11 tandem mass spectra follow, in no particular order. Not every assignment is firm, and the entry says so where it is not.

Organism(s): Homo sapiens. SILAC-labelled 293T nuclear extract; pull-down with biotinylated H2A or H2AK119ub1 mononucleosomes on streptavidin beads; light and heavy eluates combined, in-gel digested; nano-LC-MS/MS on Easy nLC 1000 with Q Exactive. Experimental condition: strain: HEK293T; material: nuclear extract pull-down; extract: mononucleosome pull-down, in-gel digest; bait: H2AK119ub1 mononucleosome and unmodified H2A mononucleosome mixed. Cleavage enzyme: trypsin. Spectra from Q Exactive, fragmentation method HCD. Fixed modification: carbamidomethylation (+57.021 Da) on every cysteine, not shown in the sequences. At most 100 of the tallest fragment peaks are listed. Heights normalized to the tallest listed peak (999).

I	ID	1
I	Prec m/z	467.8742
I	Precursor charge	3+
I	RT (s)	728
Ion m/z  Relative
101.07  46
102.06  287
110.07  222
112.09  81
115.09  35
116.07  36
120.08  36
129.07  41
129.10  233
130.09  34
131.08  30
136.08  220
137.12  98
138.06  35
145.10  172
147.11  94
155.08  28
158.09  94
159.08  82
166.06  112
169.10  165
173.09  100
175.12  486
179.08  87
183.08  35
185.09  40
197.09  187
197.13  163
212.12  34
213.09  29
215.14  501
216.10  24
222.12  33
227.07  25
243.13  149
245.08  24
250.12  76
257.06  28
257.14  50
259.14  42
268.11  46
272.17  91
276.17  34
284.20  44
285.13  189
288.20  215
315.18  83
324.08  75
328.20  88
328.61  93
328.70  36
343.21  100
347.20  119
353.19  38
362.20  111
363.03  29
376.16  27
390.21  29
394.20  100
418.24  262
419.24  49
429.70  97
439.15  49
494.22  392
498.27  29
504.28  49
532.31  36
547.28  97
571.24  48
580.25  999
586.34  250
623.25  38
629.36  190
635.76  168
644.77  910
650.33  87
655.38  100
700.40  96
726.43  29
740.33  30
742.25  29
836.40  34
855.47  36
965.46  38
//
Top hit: IEGDETSTEAATR + a sodium ion in place of a proton (+21.982 Da) (site open) - 90%
Neutral mass: 1400.601 Da
Peaks accounted for: 102.06 (Imm-E), 112.09 (Imm-R-NH3), 145.10 (internal AT-CO), 155.08 (internal AT-H2O), 158.09 (y1-NH3+), 173.09 (internal AT), 175.12 (y1+), 215.14 (a2+), 227.07 (internal DE-H2O), 243.13 (b2+), 245.08 (internal DE), 259.14 (y2-NH3+), 276.17 (y2+), 285.13 (y5++), 347.20 (y3+), 418.24 (y4+), 429.70 (y8++), 494.22 (y9++), 571.24 (y11-H2O++), 580.25 (y11++), 635.76 (y12-H2O++), 644.77 (y12++), 740.33 (y7-NH3+)

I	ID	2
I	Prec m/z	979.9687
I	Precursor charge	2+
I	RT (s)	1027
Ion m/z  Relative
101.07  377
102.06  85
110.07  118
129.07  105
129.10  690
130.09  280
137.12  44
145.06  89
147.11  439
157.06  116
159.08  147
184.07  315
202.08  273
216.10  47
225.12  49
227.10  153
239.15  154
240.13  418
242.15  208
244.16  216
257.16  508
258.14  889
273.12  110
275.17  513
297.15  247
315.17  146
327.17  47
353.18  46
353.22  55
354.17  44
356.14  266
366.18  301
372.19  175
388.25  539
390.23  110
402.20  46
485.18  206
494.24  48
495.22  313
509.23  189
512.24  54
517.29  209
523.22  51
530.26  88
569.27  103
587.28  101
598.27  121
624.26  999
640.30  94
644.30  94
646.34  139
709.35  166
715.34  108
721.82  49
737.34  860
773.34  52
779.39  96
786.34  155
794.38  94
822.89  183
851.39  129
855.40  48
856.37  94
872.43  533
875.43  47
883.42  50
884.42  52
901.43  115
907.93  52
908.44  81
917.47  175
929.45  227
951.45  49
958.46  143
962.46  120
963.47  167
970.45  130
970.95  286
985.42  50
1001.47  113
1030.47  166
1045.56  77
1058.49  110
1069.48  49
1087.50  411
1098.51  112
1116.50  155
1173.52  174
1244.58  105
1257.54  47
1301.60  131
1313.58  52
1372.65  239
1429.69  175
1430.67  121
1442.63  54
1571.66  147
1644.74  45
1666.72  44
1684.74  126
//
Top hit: unassigned
Neutral mass: 1957.923 Da

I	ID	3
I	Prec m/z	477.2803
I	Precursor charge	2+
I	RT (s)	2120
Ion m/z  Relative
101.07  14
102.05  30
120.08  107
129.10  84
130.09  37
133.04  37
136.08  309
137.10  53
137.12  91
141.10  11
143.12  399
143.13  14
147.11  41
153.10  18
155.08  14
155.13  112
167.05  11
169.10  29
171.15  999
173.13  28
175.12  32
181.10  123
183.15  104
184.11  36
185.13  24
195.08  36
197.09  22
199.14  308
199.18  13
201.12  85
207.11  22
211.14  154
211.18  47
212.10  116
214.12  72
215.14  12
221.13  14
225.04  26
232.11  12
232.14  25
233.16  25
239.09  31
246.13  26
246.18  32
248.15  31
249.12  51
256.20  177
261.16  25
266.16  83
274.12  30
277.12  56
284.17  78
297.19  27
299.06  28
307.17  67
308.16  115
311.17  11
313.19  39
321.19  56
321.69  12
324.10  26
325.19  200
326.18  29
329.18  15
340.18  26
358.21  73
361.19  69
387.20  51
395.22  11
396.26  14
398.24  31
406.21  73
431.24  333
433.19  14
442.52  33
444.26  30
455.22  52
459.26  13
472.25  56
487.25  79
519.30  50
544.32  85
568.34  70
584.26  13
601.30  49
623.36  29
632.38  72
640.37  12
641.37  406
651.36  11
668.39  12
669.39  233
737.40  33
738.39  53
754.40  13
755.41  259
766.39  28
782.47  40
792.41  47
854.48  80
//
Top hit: VVNPLFEK[Label:13C(6)15N(2)] - 99%
Calculated mass: 952.5473 Da
Mass error: -1.3 ppm
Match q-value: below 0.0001
Neutral mass: 952.546 Da
Peaks accounted for: 102.05 (Imm-E), 120.08 (Imm-F), 137.12 (y1-H2O+), 155.13 (y1+), 171.15 (a2+), 183.15 (internal PL-CO), 184.11 (internal NP-CO), 199.14 (b2+), 211.14 (internal PL), 212.10 (internal NP), 214.12 (internal VN), 233.16 (internal LF-CO), 249.12 (internal FE-CO), 261.16 (internal LF), 266.16 (y2-H2O+), 277.12 (internal FE), 284.17 (y2+), 311.17 (internal VNP), 313.19 (b3+), 321.19 (y5++), 325.19 (internal NPL), 358.21 (internal PLF), 431.24 (y3+), 472.25 (internal NPLF), 487.25 (internal PLFE), 544.32 (y4+), 623.36 (y5-H2O+), 641.37 (y5+), 737.40 (y6-H2O+), 738.39 (y6-NH3+), 755.41 (y6+), 854.48 (y7+)

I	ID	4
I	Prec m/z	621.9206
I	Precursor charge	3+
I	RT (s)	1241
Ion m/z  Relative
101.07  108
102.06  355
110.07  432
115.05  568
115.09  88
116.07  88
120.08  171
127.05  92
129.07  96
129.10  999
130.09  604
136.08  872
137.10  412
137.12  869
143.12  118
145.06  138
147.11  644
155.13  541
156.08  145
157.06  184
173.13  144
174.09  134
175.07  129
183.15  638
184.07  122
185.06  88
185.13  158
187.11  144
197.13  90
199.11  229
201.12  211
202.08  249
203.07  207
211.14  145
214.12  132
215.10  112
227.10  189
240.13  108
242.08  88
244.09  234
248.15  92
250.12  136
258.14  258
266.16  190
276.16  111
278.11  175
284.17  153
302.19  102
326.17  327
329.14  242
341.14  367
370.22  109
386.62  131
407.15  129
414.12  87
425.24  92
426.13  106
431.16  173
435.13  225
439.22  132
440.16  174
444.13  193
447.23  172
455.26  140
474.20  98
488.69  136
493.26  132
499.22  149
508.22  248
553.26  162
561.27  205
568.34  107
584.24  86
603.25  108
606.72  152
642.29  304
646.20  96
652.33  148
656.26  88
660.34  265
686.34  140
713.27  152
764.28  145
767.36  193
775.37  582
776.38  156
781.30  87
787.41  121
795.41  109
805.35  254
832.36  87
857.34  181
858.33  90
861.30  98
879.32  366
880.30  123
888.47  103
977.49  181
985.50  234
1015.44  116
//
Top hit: GGSDDSSKDPIDVNYEK, carrying a calcium ion in place of two protons (+37.947 Da) at an undetermined site - 90%
Neutral mass: 1862.740 Da
Peaks accounted for: 102.06 (Imm-E), 115.05 (b2+), 129.10 (y1-H2O+), 130.09 (y1-NH3+), 136.08 (Imm-Y), 147.11 (y1+), 174.09 (a3+), 184.07 (b3-H2O+), 202.08 (b3+), 258.14 (y2-H2O+), 276.16 (y2+), 326.17 (internal PID), 329.14 (internal DVN), 407.15 (internal NYE), 414.12 (b5-H2O+), 425.24 (internal PIDV), 435.13 (b9-H2O++), 439.22 (y3+), 444.13 (b9++), 553.26 (y4+), 606.72 (b12++), 652.33 (y5+), 656.26 (b13++), 713.27 (b14++), 767.36 (y6+), 977.49 (y8+)

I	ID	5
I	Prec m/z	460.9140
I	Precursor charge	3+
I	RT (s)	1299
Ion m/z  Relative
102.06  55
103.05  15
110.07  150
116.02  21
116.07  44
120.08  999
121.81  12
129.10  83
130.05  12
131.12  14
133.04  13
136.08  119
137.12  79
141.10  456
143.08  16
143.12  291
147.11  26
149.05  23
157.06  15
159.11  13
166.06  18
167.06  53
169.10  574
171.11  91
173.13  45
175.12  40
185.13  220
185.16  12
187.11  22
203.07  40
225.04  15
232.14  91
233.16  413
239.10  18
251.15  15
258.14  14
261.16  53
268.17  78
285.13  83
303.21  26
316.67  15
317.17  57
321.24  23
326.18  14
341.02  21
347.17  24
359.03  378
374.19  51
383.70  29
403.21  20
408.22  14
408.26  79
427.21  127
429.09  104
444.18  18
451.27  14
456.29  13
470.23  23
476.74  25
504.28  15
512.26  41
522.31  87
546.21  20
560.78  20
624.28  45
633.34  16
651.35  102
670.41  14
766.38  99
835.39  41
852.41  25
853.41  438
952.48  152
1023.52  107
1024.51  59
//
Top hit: FLPAVSDENSK[Label:13C(6)15N(2)]R[Label:13C(6)15N(4)] - 99%
Calculated mass: 1379.7164 Da
Mass error: +2.7 ppm
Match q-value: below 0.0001
Neutral mass: 1379.720 Da
Peaks accounted for: 102.06 (Imm-E), 120.08 (Imm-F), 141.10 (internal PA-CO), 143.12 (internal AV-CO), 159.11 (internal VS-CO), 169.10 (internal PA), 171.11 (internal AV), 185.13 (y1+), 187.11 (internal VS), 203.07 (internal SD), 233.16 (a2+), 258.14 (internal AVS), 261.16 (b2+), 268.17 (internal PAV), 317.17 (y5-H2O++), 321.24 (y2+), 326.18 (y5++), 374.19 (y10+++), 383.70 (y6++), 408.26 (y3+), 427.21 (y7++), 470.23 (internal PAVSD), 476.74 (y8++), 512.26 (y9++), 522.31 (y4+), 560.78 (y10++), 633.34 (y5-H2O+), 651.35 (y5+), 766.38 (y6+), 835.39 (y7-H2O+), 853.41 (y7+), 952.48 (y8+), 1023.52 (y9+)

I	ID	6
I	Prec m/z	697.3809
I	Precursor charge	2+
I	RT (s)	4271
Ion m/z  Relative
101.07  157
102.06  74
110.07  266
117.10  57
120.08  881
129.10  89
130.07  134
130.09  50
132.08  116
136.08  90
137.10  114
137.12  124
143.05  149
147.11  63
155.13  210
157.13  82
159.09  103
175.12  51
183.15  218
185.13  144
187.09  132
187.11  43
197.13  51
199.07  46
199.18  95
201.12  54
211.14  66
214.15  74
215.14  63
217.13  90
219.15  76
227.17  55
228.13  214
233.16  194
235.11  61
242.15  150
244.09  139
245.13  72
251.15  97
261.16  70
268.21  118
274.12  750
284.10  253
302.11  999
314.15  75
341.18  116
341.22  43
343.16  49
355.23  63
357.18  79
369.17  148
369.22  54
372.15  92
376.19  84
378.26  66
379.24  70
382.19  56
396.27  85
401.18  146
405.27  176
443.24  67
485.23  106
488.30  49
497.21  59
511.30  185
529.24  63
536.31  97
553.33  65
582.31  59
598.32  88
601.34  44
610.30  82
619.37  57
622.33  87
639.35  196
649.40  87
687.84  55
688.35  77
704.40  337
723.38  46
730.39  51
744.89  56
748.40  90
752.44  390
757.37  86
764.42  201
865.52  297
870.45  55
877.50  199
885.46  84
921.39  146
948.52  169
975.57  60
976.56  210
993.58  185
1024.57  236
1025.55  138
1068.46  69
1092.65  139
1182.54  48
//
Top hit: DWVQILQDQIK[Label:13C(6)15N(2)] - 99%
Calculated mass: 1392.7493 Da
Mass error: -1.4 ppm
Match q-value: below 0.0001
Neutral mass: 1392.747 Da
Peaks accounted for: 101.07 (Imm-Q), 137.12 (y1-H2O+), 155.13 (y1+), 159.09 (Imm-W), 268.21 (y2+), 274.12 (a2+), 284.10 (b2-H2O+), 302.11 (b2+), 341.22 (internal VQI), 355.23 (internal QIL), 372.15 (internal QDQ), 378.26 (y3-H2O+), 379.24 (y3-NH3+), 396.27 (y3+), 401.18 (b3+), 485.23 (internal LQDQ), 511.30 (y4+), 529.24 (b4+), 622.33 (y5-NH3+), 639.35 (y5+), 752.44 (y6+), 865.52 (y7+), 975.57 (y8-H2O+), 976.56 (y8-NH3+), 993.58 (y8+), 1092.65 (y9+)

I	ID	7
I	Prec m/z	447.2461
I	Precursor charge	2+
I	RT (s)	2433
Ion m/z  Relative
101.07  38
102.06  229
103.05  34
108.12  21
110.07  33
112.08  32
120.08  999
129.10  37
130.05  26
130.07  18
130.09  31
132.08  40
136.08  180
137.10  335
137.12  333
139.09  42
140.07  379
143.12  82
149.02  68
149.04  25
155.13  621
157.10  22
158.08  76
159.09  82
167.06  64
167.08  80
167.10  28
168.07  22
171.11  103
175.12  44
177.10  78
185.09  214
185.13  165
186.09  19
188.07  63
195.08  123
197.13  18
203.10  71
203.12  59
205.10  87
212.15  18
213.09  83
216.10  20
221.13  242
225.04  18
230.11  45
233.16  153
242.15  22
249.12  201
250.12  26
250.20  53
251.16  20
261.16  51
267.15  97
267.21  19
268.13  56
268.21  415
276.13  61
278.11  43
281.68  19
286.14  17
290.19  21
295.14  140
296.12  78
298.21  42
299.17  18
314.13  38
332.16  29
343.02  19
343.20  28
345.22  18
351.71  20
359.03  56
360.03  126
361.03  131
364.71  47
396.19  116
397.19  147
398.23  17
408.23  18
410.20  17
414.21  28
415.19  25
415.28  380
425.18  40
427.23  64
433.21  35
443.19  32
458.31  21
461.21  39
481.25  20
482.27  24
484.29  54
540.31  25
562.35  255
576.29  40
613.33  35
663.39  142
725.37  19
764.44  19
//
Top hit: ETTFFLK[Label:13C(6)15N(2)] - 99%
Calculated mass: 892.4786 Da
Mass error: -1.0 ppm
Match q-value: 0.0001
Neutral mass: 892.478 Da
Peaks accounted for: 102.06 (a1+), 120.08 (Imm-F), 137.12 (y1-H2O+), 155.13 (y1+), 203.10 (a2+), 213.09 (b2-H2O+), 250.20 (y2-H2O+), 268.21 (y2+), 281.68 (y4++), 314.13 (b3-H2O+), 396.19 (internal TFF), 408.23 (internal FFL), 415.28 (y3+), 461.21 (b4-H2O+), 562.35 (y4+), 663.39 (y5+), 764.44 (y6+)

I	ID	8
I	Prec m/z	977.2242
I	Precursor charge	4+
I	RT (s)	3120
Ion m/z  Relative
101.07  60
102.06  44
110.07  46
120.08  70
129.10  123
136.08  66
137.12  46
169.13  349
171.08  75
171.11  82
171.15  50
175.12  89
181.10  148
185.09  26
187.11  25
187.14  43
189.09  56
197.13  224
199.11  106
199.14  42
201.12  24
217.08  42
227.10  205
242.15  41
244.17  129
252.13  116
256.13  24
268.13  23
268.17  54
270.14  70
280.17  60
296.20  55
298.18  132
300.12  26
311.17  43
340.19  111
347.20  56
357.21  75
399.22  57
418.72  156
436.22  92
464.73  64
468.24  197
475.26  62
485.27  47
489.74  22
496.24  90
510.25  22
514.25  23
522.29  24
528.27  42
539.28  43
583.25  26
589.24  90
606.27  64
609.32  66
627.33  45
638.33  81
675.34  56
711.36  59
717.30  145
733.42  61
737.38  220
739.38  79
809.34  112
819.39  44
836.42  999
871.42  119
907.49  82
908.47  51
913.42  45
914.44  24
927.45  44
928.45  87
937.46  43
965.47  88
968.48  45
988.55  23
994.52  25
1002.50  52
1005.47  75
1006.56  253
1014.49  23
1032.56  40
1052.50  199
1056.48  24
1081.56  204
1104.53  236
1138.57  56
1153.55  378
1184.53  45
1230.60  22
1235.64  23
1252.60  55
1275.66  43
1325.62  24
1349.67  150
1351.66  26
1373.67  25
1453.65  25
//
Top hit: S[Phospho]SVKTPEPVVPTAPELQPSTSTDQPVTSEPTYQATR - 35%; or SS[Phospho]VKTPEPVVPTAPELQPSTSTDQPVTSEPTYQATR - 25%; or SSVKT[Phospho]PEPVVPTAPELQPSTSTDQPVTSEPTYQATR - 25%
The site of the modification is ambiguous.
Neutral mass: 3904.868 Da
Peaks accounted for for the first candidate: 101.07 (Imm-Q), 102.06 (Imm-E), 136.08 (Imm-Y), 175.12 (y1+), 252.13 (internal PTA-H2O), 256.13 (b3-H3PO4+), 270.14 (internal PTA), 280.17 (internal VPT-H2O), 296.20 (internal PVV), 298.18 (internal VPT), 340.19 (internal PEL), 347.20 (y3+), 418.72 (y7++), 468.24 (internal PELQ), 475.26 (y4+), 485.27 (b5-H3PO4+), 496.24 (internal PTAPE), 514.25 (internal PVTSE), 583.25 (b5+), 589.24 (internal PSTSTD), 609.32 (internal PTAPEL), 638.33 (y5+), 675.34 (y12++), 711.36 (b7-H3PO4+), 809.34 (b7+), 819.39 (y7-NH3+), 836.42 (y7+), 907.49 (b9-H3PO4+), 965.47 (y8+), 1005.47 (b9+), 1006.56 (b10-H3PO4+), 1052.50 (y9+), 1104.53 (b10+), 1153.55 (y10+), 1252.60 (y11+), 1349.67 (y12+), 1373.67 (b13+)

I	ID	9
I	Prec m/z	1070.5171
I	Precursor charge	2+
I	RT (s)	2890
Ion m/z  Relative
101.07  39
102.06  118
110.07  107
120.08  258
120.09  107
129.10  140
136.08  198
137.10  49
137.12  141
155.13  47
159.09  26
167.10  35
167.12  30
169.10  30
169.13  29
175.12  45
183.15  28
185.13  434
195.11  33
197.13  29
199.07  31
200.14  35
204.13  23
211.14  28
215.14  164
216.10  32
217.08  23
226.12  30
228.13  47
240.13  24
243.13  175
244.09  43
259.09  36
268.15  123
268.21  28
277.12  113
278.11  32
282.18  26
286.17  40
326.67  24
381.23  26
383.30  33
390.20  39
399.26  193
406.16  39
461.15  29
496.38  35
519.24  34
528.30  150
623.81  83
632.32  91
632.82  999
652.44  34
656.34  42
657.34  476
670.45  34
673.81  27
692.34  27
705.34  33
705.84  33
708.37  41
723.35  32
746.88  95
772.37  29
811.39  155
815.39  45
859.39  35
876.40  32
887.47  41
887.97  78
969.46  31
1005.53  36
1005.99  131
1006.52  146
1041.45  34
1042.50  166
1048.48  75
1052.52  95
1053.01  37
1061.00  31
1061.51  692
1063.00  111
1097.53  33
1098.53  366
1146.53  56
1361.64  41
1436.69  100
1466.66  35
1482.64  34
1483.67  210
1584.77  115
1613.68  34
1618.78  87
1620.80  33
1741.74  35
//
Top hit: ELFEELDR[Label:13C(6)15N(4)]PAASDEELTR[Label:13C(6)15N(4)] - 99%
Calculated mass: 2139.0235 Da
Mass error: -1.8 ppm
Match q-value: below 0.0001
Neutral mass: 2139.020 Da
Peaks accounted for: 102.06 (a1+), 120.08 (Imm-F), 167.12 (y1-H2O+), 169.10 (internal PA), 185.13 (y1+), 215.14 (a2+), 240.13 (internal PAA), 243.13 (b2+), 259.09 (internal EE), 277.12 (internal FE), 286.17 (y2+), 390.20 (b3+), 399.26 (y3+), 406.16 (internal FEE), 461.15 (internal SDEE), 519.24 (b4+), 528.30 (y4+), 623.81 (y11-H2O++), 632.32 (b11-H2O++), 632.82 (y11++), 657.34 (y5+), 746.88 (y13++), 772.37 (y6+), 811.39 (y14++), 859.39 (y7+), 876.40 (b7+), 969.46 (b17-H2O++), 1005.99 (y17++), 1042.50 (b8+), 1061.51 (parent-H2O++), 1098.53 (y10+), 1361.64 (y12-H2O+), 1466.66 (b13-NH3+), 1483.67 (b13+)

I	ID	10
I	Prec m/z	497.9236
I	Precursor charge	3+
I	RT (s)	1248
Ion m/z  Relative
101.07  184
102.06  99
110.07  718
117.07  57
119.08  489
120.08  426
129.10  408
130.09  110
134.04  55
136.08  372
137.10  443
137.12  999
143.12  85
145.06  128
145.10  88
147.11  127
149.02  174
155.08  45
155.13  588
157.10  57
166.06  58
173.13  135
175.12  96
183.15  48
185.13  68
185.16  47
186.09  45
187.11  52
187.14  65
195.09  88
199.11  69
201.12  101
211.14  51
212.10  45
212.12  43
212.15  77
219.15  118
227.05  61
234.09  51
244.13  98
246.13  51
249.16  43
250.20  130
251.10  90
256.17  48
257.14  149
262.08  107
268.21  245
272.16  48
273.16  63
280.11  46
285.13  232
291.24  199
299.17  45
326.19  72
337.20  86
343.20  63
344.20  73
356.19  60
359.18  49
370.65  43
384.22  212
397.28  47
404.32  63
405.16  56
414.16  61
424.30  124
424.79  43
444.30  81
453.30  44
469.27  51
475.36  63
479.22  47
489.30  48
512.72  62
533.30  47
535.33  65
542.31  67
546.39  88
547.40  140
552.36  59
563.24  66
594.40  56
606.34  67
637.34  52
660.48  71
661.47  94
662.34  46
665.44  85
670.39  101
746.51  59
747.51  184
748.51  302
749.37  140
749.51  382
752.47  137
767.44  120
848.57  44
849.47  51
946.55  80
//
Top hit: TCFHGHSLQGVLK[Label:13C(6)15N(2)] - 99%
Calculated mass: 1490.7544 Da
Mass error: -3.6 ppm
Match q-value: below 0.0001
Neutral mass: 1490.749 Da
Peaks accounted for: 101.07 (Imm-Q), 110.07 (Imm-H), 120.08 (Imm-F), 137.12 (y1-H2O+), 155.13 (y1+), 234.09 (a2+), 250.20 (y2-H2O+), 262.08 (b2+), 268.21 (y2+), 299.17 (internal LQG), 370.65 (b6++), 405.16 (b7-H2O++), 414.16 (b7++), 424.30 (y4+), 533.30 (y10-H2O++), 535.33 (y5-NH3+), 542.31 (y10++), 552.36 (y5+), 563.24 (b10++), 665.44 (y6+), 752.47 (y7+), 946.55 (y9+)

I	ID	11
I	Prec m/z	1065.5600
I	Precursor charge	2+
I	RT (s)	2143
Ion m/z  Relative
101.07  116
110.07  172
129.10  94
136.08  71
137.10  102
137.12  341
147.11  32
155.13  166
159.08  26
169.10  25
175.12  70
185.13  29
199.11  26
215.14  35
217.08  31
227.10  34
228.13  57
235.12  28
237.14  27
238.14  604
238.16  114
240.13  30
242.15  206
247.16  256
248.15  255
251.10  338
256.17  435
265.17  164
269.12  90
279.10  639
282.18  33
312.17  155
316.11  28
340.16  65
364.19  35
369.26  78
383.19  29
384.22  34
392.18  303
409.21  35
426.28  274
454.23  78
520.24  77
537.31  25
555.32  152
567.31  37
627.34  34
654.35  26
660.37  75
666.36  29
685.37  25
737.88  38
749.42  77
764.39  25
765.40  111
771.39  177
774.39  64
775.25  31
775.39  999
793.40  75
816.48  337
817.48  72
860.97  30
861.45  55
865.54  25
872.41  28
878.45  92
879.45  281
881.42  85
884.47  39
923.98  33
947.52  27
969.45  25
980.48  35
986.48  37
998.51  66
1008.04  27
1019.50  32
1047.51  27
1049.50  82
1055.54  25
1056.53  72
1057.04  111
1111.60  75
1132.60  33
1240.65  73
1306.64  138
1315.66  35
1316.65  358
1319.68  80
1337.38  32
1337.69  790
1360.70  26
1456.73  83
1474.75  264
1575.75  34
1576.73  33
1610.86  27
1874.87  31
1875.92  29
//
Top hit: DYIQK[Label:13C(6)15N(2)]HPELNISEEGITK[Label:13C(6)15N(2)] - 99%
Calculated mass: 2129.0975 Da
Mass error: +3.7 ppm
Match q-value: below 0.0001
Neutral mass: 2129.105 Da
Peaks accounted for: 101.07 (Imm-Q), 110.07 (Imm-H), 136.08 (Imm-Y), 137.12 (y1-H2O+), 155.13 (y1+), 199.11 (internal PE-CO), 215.14 (internal IT), 217.08 (internal SE), 227.10 (internal PE), 228.13 (internal LN), 235.12 (internal HP), 238.16 (y2-H2O+), 242.15 (internal IQ), 251.10 (a2+), 256.17 (y2+), 265.17 (internal QK[Label:13C(6)15N(2)]), 279.10 (b2+), 316.11 (internal EEG), 364.19 (a3+), 369.26 (y3+), 392.18 (b3+), 426.28 (y4+), 454.23 (internal PELN), 520.24 (b4+), 537.31 (y5-H2O+), 555.32 (y5+), 567.31 (internal PELNI), 666.36 (y6-H2O+), 737.88 (y13++), 771.39 (y7+), 775.39 (b6-H2O+), 793.40 (b6+), 860.97 (y15-H2O++), 861.45 (y15-NH3++), 872.41 (b15-H2O++), 881.42 (b15++), 884.47 (y8+), 998.51 (y9+), 1008.04 (y17++), 1019.50 (b8+), 1056.53 (parent-H2O++), 1057.04 (parent-NH3++), 1111.60 (y10+), 1132.60 (b9+), 1240.65 (y11+), 1319.68 (y12-H2O+), 1337.69 (y12+), 1456.73 (y13-H2O+), 1474.75 (y13+), 1610.86 (y14+)